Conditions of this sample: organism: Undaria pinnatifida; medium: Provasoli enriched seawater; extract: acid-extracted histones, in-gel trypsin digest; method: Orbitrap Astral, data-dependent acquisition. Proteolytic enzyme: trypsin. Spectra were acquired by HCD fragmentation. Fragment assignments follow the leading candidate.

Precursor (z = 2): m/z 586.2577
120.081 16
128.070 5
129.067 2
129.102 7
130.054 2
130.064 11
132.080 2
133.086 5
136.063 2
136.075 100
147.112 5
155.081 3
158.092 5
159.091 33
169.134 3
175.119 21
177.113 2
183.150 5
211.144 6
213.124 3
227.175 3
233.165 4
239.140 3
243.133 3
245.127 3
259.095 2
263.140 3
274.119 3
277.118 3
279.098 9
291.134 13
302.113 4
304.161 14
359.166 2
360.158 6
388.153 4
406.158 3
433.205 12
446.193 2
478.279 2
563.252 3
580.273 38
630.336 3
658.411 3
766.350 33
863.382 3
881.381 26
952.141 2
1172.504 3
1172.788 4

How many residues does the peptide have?
Peptide length = 8 residues.

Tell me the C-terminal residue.
Arginine, symbol R.

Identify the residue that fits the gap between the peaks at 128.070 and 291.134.
The spacing comes out at 163.064. That corresponds to tyrosine (Y), residue mass 163.063.

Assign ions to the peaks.
175.119: y1 +R, 304.161: y2 +E, 433.205: y3 +E, 580.273: y4 +F, 766.350: y5 +W, 881.381: y6 +D, 128.070: b1 +[Formyl]-V, 291.134: b2 +Y, 406.158: b3 +D, 158.092: y1-NH3, 388.153: b3-H2O, 263.140: a2, 274.119: DW-CO internal, 277.118: FE internal, 279.098: YD internal, 302.113: DW internal, 120.081: imm(F), 136.075: imm(Y), 159.091: imm(W)

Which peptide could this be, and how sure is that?
[Formyl]-VYDWFEER (fairly high)

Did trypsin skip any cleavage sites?
No missed sites.

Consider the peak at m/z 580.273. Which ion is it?
m/z 580.273 represents y4, namely the last 4 residues (FEER), charge 1+.